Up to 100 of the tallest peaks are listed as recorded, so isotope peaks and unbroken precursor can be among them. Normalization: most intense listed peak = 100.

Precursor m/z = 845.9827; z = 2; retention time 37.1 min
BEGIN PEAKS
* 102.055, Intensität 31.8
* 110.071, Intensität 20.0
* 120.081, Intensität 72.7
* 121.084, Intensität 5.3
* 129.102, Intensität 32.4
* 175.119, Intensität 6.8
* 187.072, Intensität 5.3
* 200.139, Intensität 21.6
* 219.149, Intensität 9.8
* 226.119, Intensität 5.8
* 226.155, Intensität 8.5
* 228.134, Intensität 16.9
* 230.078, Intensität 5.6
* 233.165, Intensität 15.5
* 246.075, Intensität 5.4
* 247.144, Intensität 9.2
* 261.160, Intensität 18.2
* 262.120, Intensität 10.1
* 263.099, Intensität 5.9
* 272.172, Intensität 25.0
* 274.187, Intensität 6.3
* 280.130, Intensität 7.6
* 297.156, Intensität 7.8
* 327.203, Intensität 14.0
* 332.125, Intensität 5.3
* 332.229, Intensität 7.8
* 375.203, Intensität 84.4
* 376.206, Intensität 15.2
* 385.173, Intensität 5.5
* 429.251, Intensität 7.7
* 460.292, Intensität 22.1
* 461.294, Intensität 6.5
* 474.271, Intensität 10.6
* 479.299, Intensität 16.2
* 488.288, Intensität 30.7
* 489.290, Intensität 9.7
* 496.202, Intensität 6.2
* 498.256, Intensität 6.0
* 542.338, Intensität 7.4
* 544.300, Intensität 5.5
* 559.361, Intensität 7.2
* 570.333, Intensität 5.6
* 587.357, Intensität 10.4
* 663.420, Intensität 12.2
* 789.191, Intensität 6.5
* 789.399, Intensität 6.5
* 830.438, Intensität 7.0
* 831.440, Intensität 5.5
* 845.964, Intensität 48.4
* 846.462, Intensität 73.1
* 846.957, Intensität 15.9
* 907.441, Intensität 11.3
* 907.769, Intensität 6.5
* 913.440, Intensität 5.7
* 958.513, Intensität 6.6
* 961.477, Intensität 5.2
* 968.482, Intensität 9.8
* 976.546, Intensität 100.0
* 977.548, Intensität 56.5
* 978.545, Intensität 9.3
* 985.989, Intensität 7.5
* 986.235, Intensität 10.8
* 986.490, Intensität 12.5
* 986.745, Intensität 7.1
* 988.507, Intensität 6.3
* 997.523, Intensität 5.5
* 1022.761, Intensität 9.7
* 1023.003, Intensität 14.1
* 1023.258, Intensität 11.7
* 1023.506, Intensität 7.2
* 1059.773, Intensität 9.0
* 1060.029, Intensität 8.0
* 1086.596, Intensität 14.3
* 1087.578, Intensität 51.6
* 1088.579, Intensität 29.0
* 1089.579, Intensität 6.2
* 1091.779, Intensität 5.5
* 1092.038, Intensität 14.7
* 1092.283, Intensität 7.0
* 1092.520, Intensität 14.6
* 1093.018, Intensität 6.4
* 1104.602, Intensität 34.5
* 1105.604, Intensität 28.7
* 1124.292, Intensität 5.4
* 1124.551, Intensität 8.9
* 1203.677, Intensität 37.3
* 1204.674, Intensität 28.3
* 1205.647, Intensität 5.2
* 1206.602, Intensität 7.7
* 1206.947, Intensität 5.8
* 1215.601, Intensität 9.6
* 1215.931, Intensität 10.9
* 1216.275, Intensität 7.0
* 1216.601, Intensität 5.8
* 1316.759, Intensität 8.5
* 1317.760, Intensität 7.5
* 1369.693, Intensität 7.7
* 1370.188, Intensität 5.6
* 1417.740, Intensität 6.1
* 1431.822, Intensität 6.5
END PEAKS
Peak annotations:
y9 976.546
b3 375.203
F immonium 120.081
y9 13C 977.548
y10-NH3 1087.578
y11 1203.677
y10 1104.602
y1-H2O 129.102
b4 488.288
y10-NH3 13C 1088.579
y10 13C 1105.604
y11 13C 1204.674
a4 460.292
int NL-CO 200.139
b2 261.160
int NL 228.134
y4 479.299
a2 233.165
b3 13C 376.206
y10-H2O 1086.596
int NLV 327.203
y6 663.420
int FNLV 474.271
b5 587.357
int FN 262.120
b4 13C 489.290
y9 13C2 978.545
y12 1316.759
y3 332.229
y12 13C 1317.760
a5 559.361
a4 13C 461.294
y10-NH3 13C2 1089.579
int PTDAI 498.256
int QP 226.119
b5-NH3 570.333
int PTDA 385.173
int DA 187.072
F immonium 13C 121.084
Assignment: LFNLVQPTDAIFGKK (confident)
Theoretical neutral mass: 1689.9454 Da; Precursor error: +3.2 ppm; Precursor neutral mass: 1689.951 Da

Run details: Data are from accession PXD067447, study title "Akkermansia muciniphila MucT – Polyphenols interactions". The sample material stems from Akkermansia muciniphila ATCC BAA-835. Experimental condition: strain: MucT (ATCC BAA-835); material: cells; medium: basal medium; treatment: vehicle control; time: 12 h. The digesting enzyme was trypsin. The measurements used Orbitrap Exploris 480 as the mass spectrometer and HCD for fragmentation.